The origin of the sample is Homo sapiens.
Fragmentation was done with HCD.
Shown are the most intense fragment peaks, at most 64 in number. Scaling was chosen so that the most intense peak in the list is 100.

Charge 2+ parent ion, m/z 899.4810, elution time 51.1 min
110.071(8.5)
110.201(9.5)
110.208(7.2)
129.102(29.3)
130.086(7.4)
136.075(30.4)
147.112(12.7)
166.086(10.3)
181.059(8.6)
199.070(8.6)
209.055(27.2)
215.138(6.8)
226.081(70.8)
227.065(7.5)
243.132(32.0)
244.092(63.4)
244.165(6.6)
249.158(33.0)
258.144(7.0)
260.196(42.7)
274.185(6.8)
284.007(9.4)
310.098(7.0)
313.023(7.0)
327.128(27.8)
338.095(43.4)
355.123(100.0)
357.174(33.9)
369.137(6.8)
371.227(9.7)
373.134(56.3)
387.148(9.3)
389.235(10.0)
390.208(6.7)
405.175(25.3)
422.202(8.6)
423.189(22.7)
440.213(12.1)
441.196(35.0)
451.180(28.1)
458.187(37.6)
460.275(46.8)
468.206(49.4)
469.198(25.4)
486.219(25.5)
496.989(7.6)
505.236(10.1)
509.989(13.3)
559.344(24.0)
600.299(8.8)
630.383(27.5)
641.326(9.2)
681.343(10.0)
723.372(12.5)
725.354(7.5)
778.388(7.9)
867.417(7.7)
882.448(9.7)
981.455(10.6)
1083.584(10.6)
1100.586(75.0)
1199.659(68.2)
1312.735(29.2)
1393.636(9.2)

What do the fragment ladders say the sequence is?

The precursor, m/z 899.4810 with charge state 2+, has neutral mass 1796.947 Da.

The y series goes from the C-terminus, and its starting value is water plus a proton (19.018):
y1 147.112: +128.094 = K
y2 260.196: +113.084 = L/I
y3 389.235: +129.039 = E
y4 460.275: +71.040 = A
y5 559.344: +99.069 = V
y6 630.383: +71.039 = A
y(n) 1100.586: +470.203 = an open gap
y(n) 1199.659: +99.073 = V
y(n) 1312.735: +113.076 = L/I
Subtract the last y ion from the whole peptide (MH+): 485.22 = an open gap

b ladder, starting at 1.007 for a proton, read from the N-terminus:
b2 244.092: +243.085 = a gap (could be D + Q, or E + N, or G + W, in either order)
b3 373.134: +129.042 = E
b4 486.219: +113.085 = L/I

What the steps support is [243.085]ELLV[470.203]AVAELK; they leave the rest open. Read L as L or I.

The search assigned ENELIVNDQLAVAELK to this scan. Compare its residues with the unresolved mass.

The gap of 243.085 is EN, calculated 243.086.
The gap of 470.203 is NDQL, calculated 470.213.
The peptide's calculated mass is 1796.952 Da.

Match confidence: high, 99%
Fragment ions:
| m/z | ion |
|---|---|
| 129.102 | y1-H2O |
| 130.086 | y1-NH3 |
| 147.112 | y1 |
| 215.138 | int(EL-CO) |
| 226.081 | b2-H2O |
| 227.065 | b2-NH3 |
| 243.132 | int(EL) |
| 244.092 | b2 |
| 260.196 | y2 |
| 355.123 | b3-H2O |
| 357.174 | int(NEL) |
| 371.227 | y3-H2O |
| 373.134 | b3 |
| 389.235 | y3 |
| 460.275 | y4 |
| 468.206 | b4-H2O |
| 486.219 | b4 |
| 559.344 | y5 |
| 630.383 | y6 |
| 681.343 | b6-NH3 |
| 1100.586 | y10 |
| 1199.659 | y11 |
| 1312.735 | y12 |